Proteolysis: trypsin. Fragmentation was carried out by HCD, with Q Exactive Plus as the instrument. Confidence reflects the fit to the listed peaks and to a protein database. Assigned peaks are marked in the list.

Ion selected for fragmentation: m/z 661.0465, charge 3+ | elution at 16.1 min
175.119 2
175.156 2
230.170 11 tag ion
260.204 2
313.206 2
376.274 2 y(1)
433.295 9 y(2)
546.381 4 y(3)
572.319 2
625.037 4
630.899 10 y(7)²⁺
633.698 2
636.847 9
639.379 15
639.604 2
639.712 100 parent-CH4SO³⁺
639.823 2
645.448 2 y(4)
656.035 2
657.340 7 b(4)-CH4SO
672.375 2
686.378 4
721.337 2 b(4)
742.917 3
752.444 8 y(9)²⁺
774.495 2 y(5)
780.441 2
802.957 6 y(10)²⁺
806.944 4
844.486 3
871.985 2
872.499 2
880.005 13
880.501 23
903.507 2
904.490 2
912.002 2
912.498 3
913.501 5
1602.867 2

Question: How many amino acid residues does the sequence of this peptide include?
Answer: 11 residues long.

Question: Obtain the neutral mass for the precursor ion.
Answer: First m/z − 1.00728, then × 3: 1980.118 Da.

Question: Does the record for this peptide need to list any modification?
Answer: Modified: yes (a TMT 6/10/11-plex tag on the N-terminus, oxidation on M1, a TMT 6/10/11-plex tag on K5 and a TMT 6/10/11-plex tag on K11).

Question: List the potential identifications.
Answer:
  [+229.1629]-M[+15.9949]TQDK[+229.1629]EEVIGK[+229.1629]	99%

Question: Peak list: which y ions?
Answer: y1, y2, y3, y4, y5, y7, y9 and y10.